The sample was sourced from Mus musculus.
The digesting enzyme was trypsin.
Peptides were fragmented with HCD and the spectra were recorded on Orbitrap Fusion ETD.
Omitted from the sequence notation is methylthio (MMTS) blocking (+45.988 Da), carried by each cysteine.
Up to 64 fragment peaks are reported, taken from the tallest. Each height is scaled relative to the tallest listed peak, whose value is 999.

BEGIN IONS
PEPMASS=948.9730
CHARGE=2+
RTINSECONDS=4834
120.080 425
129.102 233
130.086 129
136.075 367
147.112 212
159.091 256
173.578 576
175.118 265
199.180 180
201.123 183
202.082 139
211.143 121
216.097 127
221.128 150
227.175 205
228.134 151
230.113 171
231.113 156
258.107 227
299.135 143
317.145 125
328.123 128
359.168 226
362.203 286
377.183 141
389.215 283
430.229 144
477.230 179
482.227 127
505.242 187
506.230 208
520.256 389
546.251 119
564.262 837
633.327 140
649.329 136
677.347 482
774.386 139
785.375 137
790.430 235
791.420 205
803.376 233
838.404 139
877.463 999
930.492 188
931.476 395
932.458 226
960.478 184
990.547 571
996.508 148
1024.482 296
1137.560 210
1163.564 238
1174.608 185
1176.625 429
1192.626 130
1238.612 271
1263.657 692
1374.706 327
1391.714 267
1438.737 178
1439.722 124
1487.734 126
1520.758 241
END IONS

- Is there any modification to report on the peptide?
  No modification to report.

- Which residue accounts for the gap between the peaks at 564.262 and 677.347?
  The observed gap, 113.085, agrees with the residue mass of leucine or isoleucine (L/I), 113.084.

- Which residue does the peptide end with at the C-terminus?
  K (lysine).

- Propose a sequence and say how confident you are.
  #1 FTQEQSWLSLISDSQK (very strong, 99%)

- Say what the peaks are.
  120.080 = Imm-F; 129.102 = y1-H2O; 130.086 = y1-NH3; 147.112 = y1; 159.091 = Imm-W; 199.180 = LI-CO internal; 201.123 = LS internal; 216.097 = QS internal; 221.128 = a2; 227.175 = LI internal; 230.113 = TQ internal; 231.113 = b2-H2O; 258.107 = QE internal; 359.168 = b3-H2O; 362.203 = y3; 377.183 = b3; 430.229 = y8-H2O^2; 477.230 = y4; 546.251 = y5-H2O; 564.262 = y5; 677.347 = y6; 790.430 = y7; 877.463 = y8; 990.547 = y9; 1176.625 = y10; 1263.657 = y11; 1391.714 = y12; 1520.758 = y13

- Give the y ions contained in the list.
  y1, y3, y4, y5, y6, y7, y8, y9, y10, y11, y12 and y13.

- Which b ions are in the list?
  b3.

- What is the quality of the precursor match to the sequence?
  The computed m/z is 948.9705; the error is therefore +2.6 ppm.

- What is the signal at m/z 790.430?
  Peak m/z 790.430 -> y7: the last 7 residues (LISDSQK), charge 1+.